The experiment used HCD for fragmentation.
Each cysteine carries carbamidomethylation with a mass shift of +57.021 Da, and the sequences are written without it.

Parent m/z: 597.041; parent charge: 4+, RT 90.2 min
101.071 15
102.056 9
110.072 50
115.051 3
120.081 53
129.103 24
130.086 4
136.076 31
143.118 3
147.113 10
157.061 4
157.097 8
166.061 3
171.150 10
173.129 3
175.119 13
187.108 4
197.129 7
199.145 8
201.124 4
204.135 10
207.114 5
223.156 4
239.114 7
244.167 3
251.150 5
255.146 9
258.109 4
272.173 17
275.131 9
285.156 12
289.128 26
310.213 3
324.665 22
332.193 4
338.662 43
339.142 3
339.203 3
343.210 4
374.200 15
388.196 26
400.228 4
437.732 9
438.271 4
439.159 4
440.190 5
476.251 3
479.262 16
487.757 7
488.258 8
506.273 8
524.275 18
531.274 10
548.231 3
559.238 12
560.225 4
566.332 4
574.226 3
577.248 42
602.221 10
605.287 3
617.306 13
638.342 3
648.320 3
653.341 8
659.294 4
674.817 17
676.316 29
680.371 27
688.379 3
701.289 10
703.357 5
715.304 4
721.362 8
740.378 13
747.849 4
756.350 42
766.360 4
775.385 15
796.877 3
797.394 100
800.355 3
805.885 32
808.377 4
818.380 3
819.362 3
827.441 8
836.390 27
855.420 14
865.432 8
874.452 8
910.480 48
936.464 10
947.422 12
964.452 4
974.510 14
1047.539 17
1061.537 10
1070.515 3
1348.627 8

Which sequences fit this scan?
SNHTHVVVYDGEHLGSFYAPR (near certain, 99%)

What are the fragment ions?
102.056 (imm(E)), 110.072 (imm(H)), 120.081 (imm(F)), 136.076 (imm(Y)), 171.150 (internal VV-CO), 175.119 (y1), 199.145 (internal VV), 223.156 (internal HL-CO), 239.114 (internal HT), 251.150 (internal HL), 255.146 (y2-NH3), 272.173 (y2), 289.128 (b5 2+), 338.662 (b6 2+), 339.142 (b3), 343.210 (y3), 388.196 (b7 2+), 437.732 (b8 2+), 439.159 (internal DGEH), 440.190 (b4), 506.273 (y4), 524.275 (y9 2+), 559.238 (b5-H2O), 560.225 (b5-NH3), 577.248 (b5), 605.287 (b11 2+), 617.306 (y11 2+), 648.320 (a6), 653.341 (y5), 659.294 (b6-NH3), 674.817 (y12 2+), 676.316 (b6), 740.378 (y6), 756.350 (y13 2+), 775.385 (b7), 796.877 (y14-H2O 2+), 797.394 (y7), 805.885 (y14 2+), 855.420 (y15 2+), 874.452 (b8), 910.480 (y8), 1047.539 (y9), 1348.627 (y12)
Probably mixed in: VPLQQNFQDNQFQGK/3 at m/z 597.63, with 147.113 (y1), 197.129 (b2), 204.135 (y2), 310.213 (b3), 332.193 (y3), 438.271 (b4), 479.262 (y4), 566.332 (b5), 680.371 (b6), 721.362 (y6), 827.441 (b7), 836.390 (y7), 964.452 (y8)